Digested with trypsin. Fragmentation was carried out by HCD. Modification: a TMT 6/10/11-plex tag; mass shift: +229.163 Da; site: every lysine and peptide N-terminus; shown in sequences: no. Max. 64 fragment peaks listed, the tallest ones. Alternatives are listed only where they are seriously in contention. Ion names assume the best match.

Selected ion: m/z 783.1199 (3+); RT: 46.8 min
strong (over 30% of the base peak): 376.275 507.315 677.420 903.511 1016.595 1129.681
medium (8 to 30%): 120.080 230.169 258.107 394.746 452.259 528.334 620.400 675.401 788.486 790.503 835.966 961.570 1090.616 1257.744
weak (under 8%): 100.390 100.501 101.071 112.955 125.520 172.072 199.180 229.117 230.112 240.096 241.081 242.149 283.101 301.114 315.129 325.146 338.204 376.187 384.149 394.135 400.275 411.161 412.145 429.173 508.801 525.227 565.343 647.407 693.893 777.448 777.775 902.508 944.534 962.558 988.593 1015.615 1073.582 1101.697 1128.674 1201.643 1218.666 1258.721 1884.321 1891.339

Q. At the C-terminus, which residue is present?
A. Lysine (K)

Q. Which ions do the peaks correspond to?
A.
376.28 → y1
507.32 → y2
620.40 → y3
677.42 → y4
790.50 → y5
961.57 → y7
1090.62 → y8
1218.67 → y9
400.28 → b2
528.33 → b3
675.40 → b4
788.49 → b5
903.51 → b6
1016.60 → b7
1129.68 → b8
1257.74 → b9
944.53 → y7-NH3
1073.58 → y8-NH3
1201.64 → y9-NH3
647.41 → a4
777.45 → precursor-NH3+++
172.07 → GN internal
229.12 → LD internal
230.11 → QE-CO internal
240.10 → QE-H2O internal
242.15 → LQ internal
258.11 → QE internal
283.10 → EGN-H2O internal
301.11 → EGN internal
315.13 → QEG internal
376.19 → FLD internal
429.17 → QEGN internal
101.07 → immonium Q
120.08 → immonium F
230.17 → intact tag

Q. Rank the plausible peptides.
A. GLQFLDLIQEGNIGLMK (confidence 90%)

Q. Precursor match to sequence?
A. m/z (calc) = 783.1202; error = -0.3 ppm.

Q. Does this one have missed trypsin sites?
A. Zero missed sites.

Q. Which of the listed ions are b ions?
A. b2, b3, b4, b5, b6, b7, b8 and b9.

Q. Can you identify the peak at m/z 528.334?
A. At m/z 528.334 the ion is b3, which denotes the first 3 residues (GLQ), charge 1+.